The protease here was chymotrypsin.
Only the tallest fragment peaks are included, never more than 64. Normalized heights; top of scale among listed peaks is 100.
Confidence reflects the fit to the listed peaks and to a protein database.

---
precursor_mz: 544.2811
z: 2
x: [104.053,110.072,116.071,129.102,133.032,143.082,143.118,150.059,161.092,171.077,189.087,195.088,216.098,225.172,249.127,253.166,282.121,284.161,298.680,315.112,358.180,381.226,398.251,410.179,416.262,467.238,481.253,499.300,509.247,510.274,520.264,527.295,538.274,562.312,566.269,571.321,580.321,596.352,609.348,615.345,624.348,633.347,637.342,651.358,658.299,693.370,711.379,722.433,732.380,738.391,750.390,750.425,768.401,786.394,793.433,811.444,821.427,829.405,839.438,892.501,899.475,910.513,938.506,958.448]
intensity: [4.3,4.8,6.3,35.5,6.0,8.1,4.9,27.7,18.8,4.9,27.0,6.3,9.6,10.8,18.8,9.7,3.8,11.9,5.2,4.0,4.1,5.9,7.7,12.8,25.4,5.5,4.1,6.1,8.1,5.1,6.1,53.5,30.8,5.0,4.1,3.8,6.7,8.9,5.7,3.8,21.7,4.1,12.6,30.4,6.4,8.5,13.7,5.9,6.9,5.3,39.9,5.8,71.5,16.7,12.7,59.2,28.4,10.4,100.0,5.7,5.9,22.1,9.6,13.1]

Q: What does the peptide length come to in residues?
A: Number of residues: 11.

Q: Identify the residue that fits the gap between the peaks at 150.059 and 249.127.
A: The residue matching the gap of 99.068 is valine (V), residue mass 99.068.

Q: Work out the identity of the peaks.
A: 150.059 is y1; 249.127 is y2; 658.299 is y7; 786.394 is y8; 899.475 is y9; 189.087 is b2; 624.348 is b6; 711.379 is b7; 768.401 is b8; 839.438 is b9; 938.506 is b10; 171.077 is b2-H2O; 284.161 is b3-H2O; 693.370 is b7-H2O; 750.390 is b8-H2O; 821.427 is b9-H2O; 161.092 is a2; 596.352 is a6; 811.444 is a9; 910.513 is a10; 195.088 is GH internal; 216.098 is SGA internal; 282.121 is GHS internal; 104.053 is immonium M; 110.072 is immonium H

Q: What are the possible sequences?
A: STIKGHSGAVM [99%]

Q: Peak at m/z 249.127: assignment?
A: The peak at m/z 249.127 is assigned to y2, which represents the last 2 residues (VM), charge 1+.

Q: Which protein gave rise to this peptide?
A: U5 small nuclear ribonucleoprotein 40 kDa protein (snrp-40.1, Q19211), residues 75 to 85.

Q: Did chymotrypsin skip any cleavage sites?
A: No missed cleavages.